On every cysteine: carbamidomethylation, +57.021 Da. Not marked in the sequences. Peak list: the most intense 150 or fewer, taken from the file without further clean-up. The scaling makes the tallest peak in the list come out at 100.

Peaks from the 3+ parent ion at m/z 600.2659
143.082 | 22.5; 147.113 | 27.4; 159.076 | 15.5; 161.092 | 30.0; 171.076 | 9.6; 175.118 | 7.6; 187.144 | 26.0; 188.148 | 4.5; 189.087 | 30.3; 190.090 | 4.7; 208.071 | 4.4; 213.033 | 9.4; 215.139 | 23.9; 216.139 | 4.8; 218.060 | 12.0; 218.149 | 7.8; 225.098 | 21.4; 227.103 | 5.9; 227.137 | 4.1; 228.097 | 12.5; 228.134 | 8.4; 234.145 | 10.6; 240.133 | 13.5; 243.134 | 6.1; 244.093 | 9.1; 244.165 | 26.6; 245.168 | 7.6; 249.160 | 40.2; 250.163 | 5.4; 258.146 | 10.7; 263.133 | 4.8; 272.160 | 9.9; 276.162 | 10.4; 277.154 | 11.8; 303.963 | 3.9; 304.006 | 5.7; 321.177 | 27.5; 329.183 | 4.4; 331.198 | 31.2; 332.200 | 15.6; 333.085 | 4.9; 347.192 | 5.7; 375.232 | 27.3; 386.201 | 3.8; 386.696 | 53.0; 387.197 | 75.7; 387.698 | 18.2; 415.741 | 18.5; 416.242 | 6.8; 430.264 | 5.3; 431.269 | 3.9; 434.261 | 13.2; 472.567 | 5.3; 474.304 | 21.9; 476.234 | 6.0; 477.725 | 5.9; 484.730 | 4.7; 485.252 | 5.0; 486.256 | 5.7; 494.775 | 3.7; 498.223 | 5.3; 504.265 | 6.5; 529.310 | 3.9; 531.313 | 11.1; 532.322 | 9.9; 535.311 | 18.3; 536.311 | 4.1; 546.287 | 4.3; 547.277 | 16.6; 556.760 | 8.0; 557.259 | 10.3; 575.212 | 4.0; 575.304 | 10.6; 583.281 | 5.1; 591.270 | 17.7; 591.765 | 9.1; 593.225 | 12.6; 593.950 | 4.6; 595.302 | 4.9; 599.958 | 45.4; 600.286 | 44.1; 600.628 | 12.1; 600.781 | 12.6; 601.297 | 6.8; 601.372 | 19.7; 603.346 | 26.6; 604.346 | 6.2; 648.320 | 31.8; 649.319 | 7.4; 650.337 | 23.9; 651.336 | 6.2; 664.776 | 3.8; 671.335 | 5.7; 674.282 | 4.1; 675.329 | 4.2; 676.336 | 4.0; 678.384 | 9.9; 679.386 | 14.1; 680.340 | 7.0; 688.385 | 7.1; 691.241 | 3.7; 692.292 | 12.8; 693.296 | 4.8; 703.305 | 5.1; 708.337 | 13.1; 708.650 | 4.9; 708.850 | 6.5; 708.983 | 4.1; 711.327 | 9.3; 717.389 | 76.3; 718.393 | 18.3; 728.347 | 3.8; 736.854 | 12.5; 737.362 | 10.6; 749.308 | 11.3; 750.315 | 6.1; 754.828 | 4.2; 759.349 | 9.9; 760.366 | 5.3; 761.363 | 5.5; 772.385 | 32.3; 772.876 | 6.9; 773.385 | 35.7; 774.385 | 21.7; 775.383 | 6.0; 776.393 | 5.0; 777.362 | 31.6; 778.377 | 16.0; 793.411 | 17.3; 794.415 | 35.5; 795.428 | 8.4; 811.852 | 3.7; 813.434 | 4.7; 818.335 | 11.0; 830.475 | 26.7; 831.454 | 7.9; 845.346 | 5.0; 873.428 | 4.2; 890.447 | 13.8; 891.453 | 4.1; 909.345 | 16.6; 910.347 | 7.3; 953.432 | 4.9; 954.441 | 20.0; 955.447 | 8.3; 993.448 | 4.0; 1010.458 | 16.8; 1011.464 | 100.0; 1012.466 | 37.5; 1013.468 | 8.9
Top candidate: KM[+15.9949]DDSVGCLETAEEAK [very likely, 90%]
Modified residues: oxidation on M2
Theoretical neutral mass: 1797.7761 Da
Share of listed intensity explained: 13%
Bond coverage: 11 of 15
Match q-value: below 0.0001
Fragment matches: y(6) at 648.320, y(7) at 777.362, y(1) at 147.113, y(5) at 547.277, b(8) at 909.345, y(8) at 890.447, b(6) at 692.292, b(5) at 593.225, b(7) at 749.308, b(15)-NH3++ at 818.335, y(7)-H2O at 759.349, y(2) at 218.149, y(6) iso1 at 649.319, b(8) iso1 at 910.347, b(7) iso1 at 750.315, y(4) at 476.234, y(3) at 347.192, b(8)-CH4SO at 845.346, b(6) iso1 at 693.296, y(3)-H2O at 329.183, y(8)-NH3 at 873.428, y(8) iso1 at 891.453, b(6)-H2O at 674.282, b(5)-H2O at 575.212
Likely also present: STGCDFTVSPK (2+), giving b(2) at 189.087, y(2) at 244.165, y(3) at 331.198, y(4) at 430.264, y(5) at 531.313, y(6) at 678.384, y(7) at 793.411, y(9) at 1010.458

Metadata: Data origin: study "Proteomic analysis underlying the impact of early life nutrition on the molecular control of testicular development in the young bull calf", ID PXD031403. Taxonomy: Bos taurus. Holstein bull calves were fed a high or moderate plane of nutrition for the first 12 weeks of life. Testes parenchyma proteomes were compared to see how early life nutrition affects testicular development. Conditions of this sample: material: testes parenchyma. Proteolysis was carried out with trypsin. Run on Q Exactive, fragmented with HCD.